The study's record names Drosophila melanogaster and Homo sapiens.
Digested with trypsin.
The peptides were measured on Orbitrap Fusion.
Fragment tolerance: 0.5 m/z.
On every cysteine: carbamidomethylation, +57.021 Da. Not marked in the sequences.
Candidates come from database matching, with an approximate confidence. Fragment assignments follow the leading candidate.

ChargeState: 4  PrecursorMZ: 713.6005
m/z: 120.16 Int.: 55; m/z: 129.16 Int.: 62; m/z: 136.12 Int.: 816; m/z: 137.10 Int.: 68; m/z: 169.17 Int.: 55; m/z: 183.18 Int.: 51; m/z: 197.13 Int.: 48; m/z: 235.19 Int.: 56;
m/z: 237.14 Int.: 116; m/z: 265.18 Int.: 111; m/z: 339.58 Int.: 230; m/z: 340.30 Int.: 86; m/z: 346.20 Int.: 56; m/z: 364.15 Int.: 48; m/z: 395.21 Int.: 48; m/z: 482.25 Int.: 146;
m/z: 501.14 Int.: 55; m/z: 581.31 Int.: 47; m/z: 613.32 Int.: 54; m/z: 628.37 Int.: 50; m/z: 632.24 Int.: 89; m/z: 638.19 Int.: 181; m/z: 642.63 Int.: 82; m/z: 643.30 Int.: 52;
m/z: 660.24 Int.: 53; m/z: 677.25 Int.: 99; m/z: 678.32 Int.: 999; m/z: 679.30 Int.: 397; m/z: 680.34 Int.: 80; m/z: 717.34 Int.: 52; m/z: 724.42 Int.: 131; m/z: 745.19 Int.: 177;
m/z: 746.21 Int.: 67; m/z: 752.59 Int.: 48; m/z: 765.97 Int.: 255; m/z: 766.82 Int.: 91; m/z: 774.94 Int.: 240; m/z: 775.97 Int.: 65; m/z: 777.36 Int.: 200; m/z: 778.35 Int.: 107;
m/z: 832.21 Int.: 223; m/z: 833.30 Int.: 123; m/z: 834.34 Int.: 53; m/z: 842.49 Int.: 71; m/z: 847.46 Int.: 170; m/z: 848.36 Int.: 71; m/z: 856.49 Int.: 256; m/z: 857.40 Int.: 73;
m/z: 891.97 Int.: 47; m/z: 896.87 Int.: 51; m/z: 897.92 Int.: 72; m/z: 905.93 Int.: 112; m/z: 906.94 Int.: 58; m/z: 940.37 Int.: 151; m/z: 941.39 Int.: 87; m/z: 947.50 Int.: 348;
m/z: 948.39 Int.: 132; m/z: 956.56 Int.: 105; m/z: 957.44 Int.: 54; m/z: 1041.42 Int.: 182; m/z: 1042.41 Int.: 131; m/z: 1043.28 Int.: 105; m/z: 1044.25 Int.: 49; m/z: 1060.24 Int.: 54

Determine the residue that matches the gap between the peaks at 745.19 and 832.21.
gap=87.02; residue=serine (S); residue mass=87.03

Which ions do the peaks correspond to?
ion	m/z
y3	395.21
y4	482.25
y5	581.31
y6	678.32
y6²⁺	339.58
y7	777.36
y8	940.37
y9	1041.42
b4	501.14
b6	745.19
b7	832.21
b11²⁺	642.63
b12²⁺	724.42
b13²⁺	774.94
b14²⁺	856.49
b15²⁺	905.93
b16²⁺	956.56
b16³⁺	638.19
y6-H2O	660.24
b13-H2O²⁺	765.97
b16-H2O²⁺	947.50
y6 M+1	679.30
b6 M+1	746.21
y7 M+1	778.35
b7 M+1	833.30
y8 M+1	941.39
y9 M+1	1042.41

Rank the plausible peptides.
RNDDEDSPNKLYTYVTYVPVSTFK
ID confidence: high
Runners-up: nothing close